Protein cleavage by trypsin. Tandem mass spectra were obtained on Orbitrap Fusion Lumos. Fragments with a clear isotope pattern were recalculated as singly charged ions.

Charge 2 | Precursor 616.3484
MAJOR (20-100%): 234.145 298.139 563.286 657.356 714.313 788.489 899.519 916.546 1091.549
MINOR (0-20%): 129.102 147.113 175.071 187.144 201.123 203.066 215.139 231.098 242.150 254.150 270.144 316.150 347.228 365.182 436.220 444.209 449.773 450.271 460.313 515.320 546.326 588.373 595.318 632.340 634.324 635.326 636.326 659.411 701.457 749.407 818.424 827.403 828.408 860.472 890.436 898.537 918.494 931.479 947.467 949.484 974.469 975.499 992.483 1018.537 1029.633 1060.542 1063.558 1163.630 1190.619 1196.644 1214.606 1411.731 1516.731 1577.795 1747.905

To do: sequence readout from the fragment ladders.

The precursor sits at m/z 616.3484 with charge 2+, so the neutral mass is 1230.682 Da.

y fragments, read from the C-terminus, starting with one water and one proton (19.018):
y1 147.113: +128.095 = K
y2 234.145: +87.032 = S
y3 347.228: +113.083 = L/I
y4 460.313: +113.085 = L/I
y5 588.373: +128.060 = Q
y6 701.457: +113.084 = L/I
y7 788.489: +87.032 = S
y8 916.546: +128.057 = Q
y9 1029.633: +113.087 = L/I
Last y ion to MH+: 202.06 = a gap, perhaps D + S

b ions in order from the N-terminus, measured from a proton (1.007):
b2 203.066: +202.059 = a gap, perhaps A + M, or C + V, or D + S
b3 316.150: +113.084 = L/I
b4 444.209: +128.059 = Q

That gives (202.059 Da)LQSLQLLSK; these steps do not settle the rest. L stands for leucine or isoleucine, which have the same mass.

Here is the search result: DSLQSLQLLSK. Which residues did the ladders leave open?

202.059 = DS (calculated 202.059)
Total: 1230.682 Da calculated, 1230.682 Da from the precursor.

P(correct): 99%
Labelled peaks:
788.489 → y7
916.546 → y8
899.519 → y8-NH3
298.139 → b3-H2O
234.145 → y2
701.457 → y6
588.373 → y5
147.113 → y1
460.313 → y4
203.066 → b2
347.228 → y3
898.537 → y8-H2O
316.150 → b3
129.102 → y1-H2O
444.209 → b4
175.071 → a2
1029.633 → y9
449.773 → y8-H2O²⁺
515.320 → y9²⁺